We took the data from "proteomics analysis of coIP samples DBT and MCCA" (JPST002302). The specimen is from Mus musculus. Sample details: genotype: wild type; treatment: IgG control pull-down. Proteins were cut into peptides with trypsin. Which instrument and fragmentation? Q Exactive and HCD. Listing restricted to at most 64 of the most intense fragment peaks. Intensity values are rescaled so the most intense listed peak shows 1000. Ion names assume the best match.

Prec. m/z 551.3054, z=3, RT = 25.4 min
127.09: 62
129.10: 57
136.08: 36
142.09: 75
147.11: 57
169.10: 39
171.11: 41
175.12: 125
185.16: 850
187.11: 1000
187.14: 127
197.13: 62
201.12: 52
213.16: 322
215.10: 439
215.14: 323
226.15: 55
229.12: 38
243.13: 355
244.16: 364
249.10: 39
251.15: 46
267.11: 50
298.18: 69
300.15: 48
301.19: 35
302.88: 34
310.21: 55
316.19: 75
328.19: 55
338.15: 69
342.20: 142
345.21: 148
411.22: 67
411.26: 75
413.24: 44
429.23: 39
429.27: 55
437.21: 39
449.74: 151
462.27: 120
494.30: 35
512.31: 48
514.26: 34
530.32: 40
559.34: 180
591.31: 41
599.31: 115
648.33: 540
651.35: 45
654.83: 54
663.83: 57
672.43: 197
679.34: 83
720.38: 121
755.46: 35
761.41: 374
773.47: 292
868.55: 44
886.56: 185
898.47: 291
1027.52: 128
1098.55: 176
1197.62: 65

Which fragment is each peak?
175.12,y1
185.16,a2
213.16,b2
300.15,EVA internal
338.15,AQ[Deamidated]H internal
342.20,VLE internal
413.24,LEVA internal
437.21,VAQ[Deamidated]H internal
449.74,y8++
462.27,y4
514.26,y9++
591.31,y5
599.31,y11++
648.33,y6
654.83,y12-H2O++
663.83,y12++
720.38,y13++
761.41,y7
898.47,y8
1027.52,y9
1098.55,y10
1197.62,y11

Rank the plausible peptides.
LVLEVAQ[Deamidated]HLGESTVR
Probability: 99%

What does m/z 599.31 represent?
That's y11++ at m/z 599.31, in other words the last 11 residues (VAQHLGESTVR), charge 2+.

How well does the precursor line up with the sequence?
By calculation the m/z is 551.3053, which means an error of +0.2 ppm.

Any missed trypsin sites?
Missed sites: 0.

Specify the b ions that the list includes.
b2.